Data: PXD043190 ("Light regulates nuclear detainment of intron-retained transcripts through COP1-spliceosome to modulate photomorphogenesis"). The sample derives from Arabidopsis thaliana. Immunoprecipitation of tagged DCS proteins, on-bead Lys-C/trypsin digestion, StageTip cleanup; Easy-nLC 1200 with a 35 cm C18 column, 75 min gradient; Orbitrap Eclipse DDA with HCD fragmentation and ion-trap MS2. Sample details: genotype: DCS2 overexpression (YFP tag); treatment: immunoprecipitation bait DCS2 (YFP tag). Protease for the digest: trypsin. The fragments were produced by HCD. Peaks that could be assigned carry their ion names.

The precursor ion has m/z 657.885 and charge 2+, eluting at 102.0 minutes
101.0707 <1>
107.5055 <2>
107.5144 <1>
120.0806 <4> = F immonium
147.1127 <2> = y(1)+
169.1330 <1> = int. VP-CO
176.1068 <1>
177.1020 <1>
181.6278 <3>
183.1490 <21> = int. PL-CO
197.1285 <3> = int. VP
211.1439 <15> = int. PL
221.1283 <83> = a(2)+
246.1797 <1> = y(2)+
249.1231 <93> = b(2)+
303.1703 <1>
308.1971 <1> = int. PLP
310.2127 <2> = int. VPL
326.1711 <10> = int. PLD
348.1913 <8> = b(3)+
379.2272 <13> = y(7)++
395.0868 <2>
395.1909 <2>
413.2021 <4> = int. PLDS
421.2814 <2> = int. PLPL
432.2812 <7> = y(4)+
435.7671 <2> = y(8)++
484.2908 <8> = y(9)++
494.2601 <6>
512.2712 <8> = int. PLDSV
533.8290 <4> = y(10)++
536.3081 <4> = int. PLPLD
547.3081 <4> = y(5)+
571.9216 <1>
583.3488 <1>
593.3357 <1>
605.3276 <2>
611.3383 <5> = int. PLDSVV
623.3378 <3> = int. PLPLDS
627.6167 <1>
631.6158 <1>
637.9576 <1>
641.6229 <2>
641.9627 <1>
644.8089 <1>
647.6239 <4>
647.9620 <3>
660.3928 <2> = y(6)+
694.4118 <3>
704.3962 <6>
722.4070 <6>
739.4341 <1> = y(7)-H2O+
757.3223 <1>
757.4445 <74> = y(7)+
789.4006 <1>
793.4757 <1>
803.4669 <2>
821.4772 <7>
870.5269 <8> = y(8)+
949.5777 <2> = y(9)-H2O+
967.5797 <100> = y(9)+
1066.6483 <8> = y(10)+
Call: TFVPLPLDSVVK
Match confidence: 0.99
Modifications: none
Monoisotopic mass: 1313.7595 Da
Explained intensity: 88%
Bond coverage: 9 of 11
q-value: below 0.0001